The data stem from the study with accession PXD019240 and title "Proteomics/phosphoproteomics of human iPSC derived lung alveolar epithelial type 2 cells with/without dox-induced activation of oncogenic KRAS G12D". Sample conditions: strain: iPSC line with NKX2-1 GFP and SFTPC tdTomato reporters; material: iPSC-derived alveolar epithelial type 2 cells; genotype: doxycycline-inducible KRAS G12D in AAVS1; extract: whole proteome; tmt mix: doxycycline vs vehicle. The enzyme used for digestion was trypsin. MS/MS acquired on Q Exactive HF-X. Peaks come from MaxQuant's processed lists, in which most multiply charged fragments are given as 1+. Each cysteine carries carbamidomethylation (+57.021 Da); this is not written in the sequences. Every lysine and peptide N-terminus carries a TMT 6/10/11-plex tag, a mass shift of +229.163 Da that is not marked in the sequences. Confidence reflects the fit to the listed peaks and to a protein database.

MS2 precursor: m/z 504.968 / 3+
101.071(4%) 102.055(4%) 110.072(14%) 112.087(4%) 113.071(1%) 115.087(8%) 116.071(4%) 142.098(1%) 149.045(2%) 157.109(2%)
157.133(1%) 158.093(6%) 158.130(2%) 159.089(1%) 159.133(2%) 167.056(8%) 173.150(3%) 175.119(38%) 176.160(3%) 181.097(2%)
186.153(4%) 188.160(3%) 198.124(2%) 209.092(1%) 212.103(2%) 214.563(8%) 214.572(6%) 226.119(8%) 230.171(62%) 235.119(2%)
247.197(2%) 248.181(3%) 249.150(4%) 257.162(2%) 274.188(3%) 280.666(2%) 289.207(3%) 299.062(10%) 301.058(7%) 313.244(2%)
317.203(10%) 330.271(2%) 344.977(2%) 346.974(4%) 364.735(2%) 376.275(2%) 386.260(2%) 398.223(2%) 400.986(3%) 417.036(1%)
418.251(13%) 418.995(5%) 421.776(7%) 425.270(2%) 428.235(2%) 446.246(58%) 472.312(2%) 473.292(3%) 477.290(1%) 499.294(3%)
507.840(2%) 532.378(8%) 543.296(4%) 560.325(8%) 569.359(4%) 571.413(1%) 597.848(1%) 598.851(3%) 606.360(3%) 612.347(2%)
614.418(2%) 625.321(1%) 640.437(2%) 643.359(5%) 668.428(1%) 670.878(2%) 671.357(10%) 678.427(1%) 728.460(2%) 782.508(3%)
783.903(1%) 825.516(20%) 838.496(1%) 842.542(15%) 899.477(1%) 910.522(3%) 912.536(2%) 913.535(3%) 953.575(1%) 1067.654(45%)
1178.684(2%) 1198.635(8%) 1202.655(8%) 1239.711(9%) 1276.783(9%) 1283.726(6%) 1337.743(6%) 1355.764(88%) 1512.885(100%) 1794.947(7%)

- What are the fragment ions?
  y1 (175.12) | y2 (274.19) | y5 (842.54) | y5²⁺ (421.78) | y7 (1067.65) | y8²⁺ (598.85) | b1 (317.20) | b2 (446.25) | b3 (543.30) | b4 (671.36) | b7 (1239.71) | y1-H2O (157.11) | y1-NH3 (158.09) | y2-NH3 (257.16) | y3-NH3 (614.42) | y4-NH3 (728.46) | y4-NH3²⁺ (364.74) | y5-NH3 (825.52) | y6-NH3 (953.58) | y6-NH3²⁺ (477.29) | y8-H2O (1178.68) | b2-H2O (428.24) | a1 (289.21) | a2 (418.25) | a4 (643.36) | precursor-NH3³⁺ (499.29) | precursor (1512.89) | internal PNK (569.36) | internal PNKV (668.43) | imm Q (101.07) | imm E (102.06) | imm R-NH3 (112.09) | whole tag (230.17)

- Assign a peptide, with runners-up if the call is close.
  SEPQPNKVR - 99%

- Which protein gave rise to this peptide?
  E3 ubiquitin-protein ligase MYCBP2 (MYCBP2, O75592), residues 2461 to 2469.